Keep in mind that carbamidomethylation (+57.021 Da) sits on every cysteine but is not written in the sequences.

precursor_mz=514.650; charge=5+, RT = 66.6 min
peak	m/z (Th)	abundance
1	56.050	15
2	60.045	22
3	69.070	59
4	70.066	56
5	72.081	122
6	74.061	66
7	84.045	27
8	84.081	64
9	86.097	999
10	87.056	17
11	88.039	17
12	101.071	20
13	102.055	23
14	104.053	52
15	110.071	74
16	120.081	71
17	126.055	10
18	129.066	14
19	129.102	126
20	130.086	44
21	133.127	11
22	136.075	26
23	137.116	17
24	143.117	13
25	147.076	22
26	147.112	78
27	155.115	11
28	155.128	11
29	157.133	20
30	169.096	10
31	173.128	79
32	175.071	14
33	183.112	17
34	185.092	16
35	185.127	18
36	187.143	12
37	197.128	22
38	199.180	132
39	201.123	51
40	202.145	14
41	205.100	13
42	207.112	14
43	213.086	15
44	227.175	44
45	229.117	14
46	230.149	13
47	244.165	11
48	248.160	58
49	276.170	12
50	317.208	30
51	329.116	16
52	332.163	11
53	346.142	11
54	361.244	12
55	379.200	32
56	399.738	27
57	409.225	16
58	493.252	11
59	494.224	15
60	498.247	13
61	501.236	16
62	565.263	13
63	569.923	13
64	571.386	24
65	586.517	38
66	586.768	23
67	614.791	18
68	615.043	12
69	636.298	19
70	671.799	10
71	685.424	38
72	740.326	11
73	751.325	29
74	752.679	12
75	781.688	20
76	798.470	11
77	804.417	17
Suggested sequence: IISSFKNKEDQYDHLDAADMTK
Probability: 90%
PTMs: none | Molecular formula: C111H173N29O39S | Calculated mass: 2568.2166 Da | Matched intensity: 73% | Backbone bonds with an ion: 10 of 21 | Observed mass: 2568.214 Da | Order not fixed by the main ion series: S4-D13, H14-L15
What each peak is:
147.112	y1
74.061	y1++
248.160	y2
379.200	y3
494.224	y4
565.263	y5
636.298	y6
751.325	y7
501.236	y9++
752.679	y19+++
781.688	y20+++
227.175	b2
129.102	y1-H2O
130.086	y1-NH3
230.149	y2-H2O
199.180	a2
147.076	internal SS-CO
173.128	internal IS-CO
175.071	internal SS
183.112	internal IS-H2O
201.123	internal IS
229.117	internal LD
276.170	internal FK
60.045	Imm-S
84.045	Imm-E-H2O
84.081	Imm-K-NH3
86.097	Imm-L/I
87.056	Imm-N
88.039	Imm-D
101.071	Imm-Q
102.055	Imm-E
104.053	Imm-M
110.071	Imm-H
120.081	Imm-F
136.075	Imm-Y

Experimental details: The biological material was derived from Homo sapiens. Conditions of this sample: strain: U2OS; material: cells; extract: cytosolic fraction; method: SILAC labelling, Q Exactive. Digestion protease: trypsin. The fragmentation method was HCD.